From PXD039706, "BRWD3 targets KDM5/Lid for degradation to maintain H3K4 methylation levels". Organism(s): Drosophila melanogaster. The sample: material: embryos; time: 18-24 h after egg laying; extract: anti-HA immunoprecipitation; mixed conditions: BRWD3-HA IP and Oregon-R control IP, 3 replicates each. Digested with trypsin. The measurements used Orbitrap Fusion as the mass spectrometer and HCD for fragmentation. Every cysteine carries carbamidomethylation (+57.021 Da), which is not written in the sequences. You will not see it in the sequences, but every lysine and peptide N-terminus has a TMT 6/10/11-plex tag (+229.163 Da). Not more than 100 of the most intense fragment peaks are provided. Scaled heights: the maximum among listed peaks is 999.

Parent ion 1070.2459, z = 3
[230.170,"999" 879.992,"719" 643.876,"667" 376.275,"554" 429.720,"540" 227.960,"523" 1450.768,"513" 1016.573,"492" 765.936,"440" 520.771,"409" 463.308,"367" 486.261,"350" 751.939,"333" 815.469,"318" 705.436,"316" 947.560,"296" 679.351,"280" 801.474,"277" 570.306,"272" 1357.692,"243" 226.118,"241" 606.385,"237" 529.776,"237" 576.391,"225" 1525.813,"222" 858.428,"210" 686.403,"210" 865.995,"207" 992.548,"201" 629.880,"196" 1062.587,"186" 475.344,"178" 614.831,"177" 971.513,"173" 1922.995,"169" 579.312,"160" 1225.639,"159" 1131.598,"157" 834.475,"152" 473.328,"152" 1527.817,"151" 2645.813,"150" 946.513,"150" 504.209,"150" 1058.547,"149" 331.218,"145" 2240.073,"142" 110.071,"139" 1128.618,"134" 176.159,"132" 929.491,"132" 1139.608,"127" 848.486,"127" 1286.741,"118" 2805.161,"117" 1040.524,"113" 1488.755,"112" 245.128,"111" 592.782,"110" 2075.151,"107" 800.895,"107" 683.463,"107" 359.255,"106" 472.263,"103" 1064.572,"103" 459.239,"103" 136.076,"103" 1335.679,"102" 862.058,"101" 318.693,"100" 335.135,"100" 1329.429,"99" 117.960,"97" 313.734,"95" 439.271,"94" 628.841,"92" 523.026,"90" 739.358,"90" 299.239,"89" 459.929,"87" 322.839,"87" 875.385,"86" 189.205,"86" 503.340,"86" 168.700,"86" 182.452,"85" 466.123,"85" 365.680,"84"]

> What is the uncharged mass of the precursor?
3207.716 Da, the result of (m/z minus 1.00728) times 3.

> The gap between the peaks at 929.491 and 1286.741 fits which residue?
The peaks are 357.250 apart, matching lysine (K) with a TMT 6/10/11-plex tag with residue mass 357.258.

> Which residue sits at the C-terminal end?
Lysine (K).

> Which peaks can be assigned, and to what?
| m/z | ion |
|---|---|
| 136.076 | imm. Y |
| 230.170 | whole tag |
| 331.218 | b1 |
| 376.275 | y1 |
| 463.308 | y2 |
| 504.209 | internal PQYD |
| 576.391 | y3 |
| 643.876 | b7++ |
| 686.403 | b4 |
| 705.436 | y4 |
| 765.936 | b9++ |
| 815.469 | b10++ |
| 834.475 | y5 |
| 879.992 | b11++ |
| 929.491 | b6 |
| 947.560 | y6 |
| 992.548 | b13++ |
| 1062.587 | y7 |
| 1064.572 | precursor-NH3+++ |
| 1131.598 | b15++ |
| 1225.639 | y8 |
| 1286.741 | b7 |
| 1450.768 | y10 |
| 1922.995 | y14 |

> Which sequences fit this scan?
TQNLENKPFVEPQYDIEEISK 0.99

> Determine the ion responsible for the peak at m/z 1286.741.
The peak at m/z 1286.741 comes from b7, that is, the first 7 residues (TQNLENK), charge 1+.

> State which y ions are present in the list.
y1, y2, y3, y4, y5, y6, y7, y8, y10 and y14.

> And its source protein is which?
Titin (sls, Q9I7U4), residues 1135 to 1155.

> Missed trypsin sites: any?
Missed sites: 0.